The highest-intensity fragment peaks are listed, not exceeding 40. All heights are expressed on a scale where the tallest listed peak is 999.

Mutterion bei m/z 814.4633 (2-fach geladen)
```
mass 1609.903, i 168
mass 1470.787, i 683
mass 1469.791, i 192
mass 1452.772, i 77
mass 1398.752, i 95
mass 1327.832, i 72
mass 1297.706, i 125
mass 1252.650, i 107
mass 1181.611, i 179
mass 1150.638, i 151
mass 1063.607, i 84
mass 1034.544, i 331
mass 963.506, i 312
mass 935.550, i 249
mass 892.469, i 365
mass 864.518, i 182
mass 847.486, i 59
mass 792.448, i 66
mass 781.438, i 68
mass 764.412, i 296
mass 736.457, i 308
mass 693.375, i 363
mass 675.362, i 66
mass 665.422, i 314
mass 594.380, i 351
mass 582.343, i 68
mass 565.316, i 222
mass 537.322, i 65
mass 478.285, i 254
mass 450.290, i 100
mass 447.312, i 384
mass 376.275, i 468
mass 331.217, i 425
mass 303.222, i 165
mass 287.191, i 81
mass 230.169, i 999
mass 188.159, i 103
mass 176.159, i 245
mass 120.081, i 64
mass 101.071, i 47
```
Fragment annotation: 376.275 y1 +K(tmt), 447.312 y2 +A, 594.380 y3 +F, 665.422 y4 +A, 736.457 y5 +A, 864.518 y6 +Q, 935.550 y7 +A, 1063.607 y8 +Q, 1150.638 y9 +S, 1297.706 y10 +F, 331.217 b1 +(tmt)-T, 478.285 b2 +F, 565.316 b3 +S, 693.375 b4 +Q, 764.412 b5 +A, 892.469 b6 +Q, 963.506 b7 +A, 1034.544 b8 +A, 1181.611 b9 +F, 1252.650 b10 +A, 847.486 y6-NH3, 675.362 b4-H2O, 303.222 a1, 450.290 a2, 537.322 a3, 101.071 imm(Q), 120.081 imm(F), 230.169 whole tag
Top candidate: (tmt)-TFSQAQAAFAK(tmt) (very high)
Modifications: a TMT 6/10/11-plex tag on the N-terminus and a TMT 6/10/11-plex tag on K11
Mass error: -0.9 ppm
Backbone bonds with an ion: 10 of 10
Measured neutral mass: 1626.912 Da

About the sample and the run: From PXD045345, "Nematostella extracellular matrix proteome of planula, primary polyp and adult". The material is from Nematostella vectensis. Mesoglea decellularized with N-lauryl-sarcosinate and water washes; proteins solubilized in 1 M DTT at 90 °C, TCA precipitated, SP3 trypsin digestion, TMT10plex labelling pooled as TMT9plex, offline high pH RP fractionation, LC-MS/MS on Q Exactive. Experimental condition: material: decellularized mesoglea (extracellular matrix). Protease: trypsin. The data come from Q Exactive.